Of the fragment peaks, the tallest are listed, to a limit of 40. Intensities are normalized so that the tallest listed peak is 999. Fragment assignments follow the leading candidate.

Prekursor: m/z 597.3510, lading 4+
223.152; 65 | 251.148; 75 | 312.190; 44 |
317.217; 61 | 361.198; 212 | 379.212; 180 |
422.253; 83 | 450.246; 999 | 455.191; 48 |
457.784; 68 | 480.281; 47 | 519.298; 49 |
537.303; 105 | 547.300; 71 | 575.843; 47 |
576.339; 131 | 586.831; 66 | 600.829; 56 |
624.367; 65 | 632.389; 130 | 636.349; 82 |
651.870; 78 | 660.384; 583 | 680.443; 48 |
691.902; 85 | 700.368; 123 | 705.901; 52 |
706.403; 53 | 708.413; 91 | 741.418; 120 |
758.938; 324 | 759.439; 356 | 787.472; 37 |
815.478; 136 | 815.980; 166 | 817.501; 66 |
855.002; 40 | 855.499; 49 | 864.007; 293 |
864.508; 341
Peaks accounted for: 251.148 is b2, 312.190 is int(PLT), 317.217 is y3, 361.198 is b3-H2O, 379.212 is b3, 422.253 is a4, 450.246 is b4, 455.191 is int(YGYA), 480.281 is y4, 537.303 is y5, 547.300 is b5, 576.339 is y15^3, 632.389 is a6, 651.870 is y11^2, 660.384 is b6, 680.443 is int(PLTLVR), 700.368 is y6, 708.413 is y12^2, 758.938 is y13^2, 759.439 is y13^2+i, 787.472 is b14^2, 815.478 is y14^2, 815.980 is y14^2+i, 855.002 is y15-H2O^2, 855.499 is y15-NH3^2, 864.007 is y15^2, 864.508 is y15^2+i
Assignment: HIQAPLPLTLVRPHIYGYAVK (confidence 0.99)
Modifications: none; Molecular formula: C114H180N30O26; Calculated mass: 2385.3685 Da; Share of listed intensity explained: 85%; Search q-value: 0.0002; Observed mass: 2385.375 Da

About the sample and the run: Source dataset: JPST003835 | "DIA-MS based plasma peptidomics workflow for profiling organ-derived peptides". Source organism: Mus musculus. The sample: material: kidney; extract: endogenous peptide extract. Enzyme: none (no digestion step). For these measurements the instrument was timsTOF HT.